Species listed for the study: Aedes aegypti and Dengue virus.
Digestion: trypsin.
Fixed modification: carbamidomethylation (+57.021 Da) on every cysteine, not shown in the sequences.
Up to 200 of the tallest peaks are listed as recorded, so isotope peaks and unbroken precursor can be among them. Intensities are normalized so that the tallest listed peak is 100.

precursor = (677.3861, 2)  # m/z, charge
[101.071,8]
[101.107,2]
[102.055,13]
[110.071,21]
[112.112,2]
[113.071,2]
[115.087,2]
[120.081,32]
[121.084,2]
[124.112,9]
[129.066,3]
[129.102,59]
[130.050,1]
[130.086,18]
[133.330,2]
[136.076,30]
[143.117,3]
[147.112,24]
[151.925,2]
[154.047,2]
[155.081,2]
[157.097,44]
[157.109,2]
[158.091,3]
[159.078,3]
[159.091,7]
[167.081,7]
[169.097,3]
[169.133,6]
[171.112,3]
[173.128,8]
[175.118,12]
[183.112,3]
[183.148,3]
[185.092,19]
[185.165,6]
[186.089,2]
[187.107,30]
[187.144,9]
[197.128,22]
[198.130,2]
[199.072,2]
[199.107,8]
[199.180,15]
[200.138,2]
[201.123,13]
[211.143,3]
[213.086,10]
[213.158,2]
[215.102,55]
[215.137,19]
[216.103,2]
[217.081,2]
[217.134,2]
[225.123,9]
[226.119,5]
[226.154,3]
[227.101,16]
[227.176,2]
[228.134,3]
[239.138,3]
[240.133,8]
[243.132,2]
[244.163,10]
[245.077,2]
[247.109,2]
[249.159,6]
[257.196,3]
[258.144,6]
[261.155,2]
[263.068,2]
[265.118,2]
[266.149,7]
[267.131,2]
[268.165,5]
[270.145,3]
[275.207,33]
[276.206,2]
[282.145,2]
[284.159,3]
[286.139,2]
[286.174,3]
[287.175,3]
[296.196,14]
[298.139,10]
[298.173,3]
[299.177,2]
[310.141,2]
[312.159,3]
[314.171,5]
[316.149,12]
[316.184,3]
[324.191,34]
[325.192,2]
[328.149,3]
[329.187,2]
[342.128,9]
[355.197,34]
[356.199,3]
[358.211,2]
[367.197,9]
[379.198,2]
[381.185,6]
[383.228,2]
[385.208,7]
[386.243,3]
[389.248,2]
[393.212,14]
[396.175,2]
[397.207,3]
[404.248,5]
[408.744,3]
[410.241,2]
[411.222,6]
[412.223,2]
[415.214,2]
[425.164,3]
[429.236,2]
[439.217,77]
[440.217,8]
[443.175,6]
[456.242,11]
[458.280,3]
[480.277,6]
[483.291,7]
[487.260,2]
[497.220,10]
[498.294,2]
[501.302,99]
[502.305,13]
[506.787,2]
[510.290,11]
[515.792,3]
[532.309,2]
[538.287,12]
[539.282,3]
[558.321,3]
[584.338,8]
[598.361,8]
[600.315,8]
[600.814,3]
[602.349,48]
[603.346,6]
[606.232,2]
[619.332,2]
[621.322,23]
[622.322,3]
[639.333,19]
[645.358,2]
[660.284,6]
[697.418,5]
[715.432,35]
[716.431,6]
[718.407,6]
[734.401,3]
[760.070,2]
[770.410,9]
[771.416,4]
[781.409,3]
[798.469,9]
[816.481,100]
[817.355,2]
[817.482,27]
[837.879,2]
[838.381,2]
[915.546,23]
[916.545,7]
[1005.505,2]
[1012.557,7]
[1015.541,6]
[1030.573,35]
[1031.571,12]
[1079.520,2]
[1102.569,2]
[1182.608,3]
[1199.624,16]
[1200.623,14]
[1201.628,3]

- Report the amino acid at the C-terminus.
  K = lysine.

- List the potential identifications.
  (pyro)-QIVDVTLTPEKK, probability 0.99

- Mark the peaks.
  immonium Q: 101.071
immonium K: 101.107
immonium E: 102.055
y(1)-H2O: 129.102
y(1)-NH3: 130.086
y(1): 147.112
int. TP-CO: 171.112
int. VT-CO: 173.128
int. VT-H2O: 183.112
int. IV-CO: 185.165
int. VD-CO: 187.107
int. TL-CO: 187.144
a(2): 197.128
a(2) 13C: 198.130
int. TP: 199.107
int. VT: 201.123
int. IV: 213.158
int. VD: 215.102
int. TL: 215.137
b(2): 225.123
int. PE: 227.101
int. EK-H2O: 240.133
y(2)-H2O: 257.196
int. EK: 258.144
y(2): 275.207
a(3): 296.196
int. DVT-H2O: 298.139
int. TLT-H2O: 298.173
int. TPE-H2O: 310.141
int. VDV: 314.171
int. DVT: 316.149
int. TLT: 316.184
b(3): 324.191
b(3) 13C: 325.192
int. TPE: 328.149
int. PEK: 355.197
int. PEK 13C: 356.199
y(3)-H2O: 386.243
y(3): 404.248
y(7)(2+): 408.744
a(4): 411.222
a(4) 13C: 412.223
int. DVTL: 429.236
b(4): 439.217
b(4) 13C: 440.217
int. TPEK: 456.242
y(8)(2+): 458.280
y(4)-H2O: 483.291
y(4): 501.302
y(4) 13C: 502.305
y(9)-H2O(2+): 506.787
a(5): 510.290
y(9)(2+): 515.792
b(5): 538.287
y(5)-H2O: 584.338
y(5): 602.349
y(5) 13C: 603.346
b(6)-H2O: 621.322
b(6)-H2O 13C: 622.322
b(6): 639.333
y(6)-H2O: 697.418
y(6): 715.432
y(6) 13C: 716.431
b(7)-H2O: 734.401
y(7)-H2O: 798.469
y(7): 816.481
y(7) 13C: 817.482
y(8): 915.546
y(8) 13C: 916.545
y(9)-H2O: 1012.557
y(9): 1030.573
y(9) 13C: 1031.571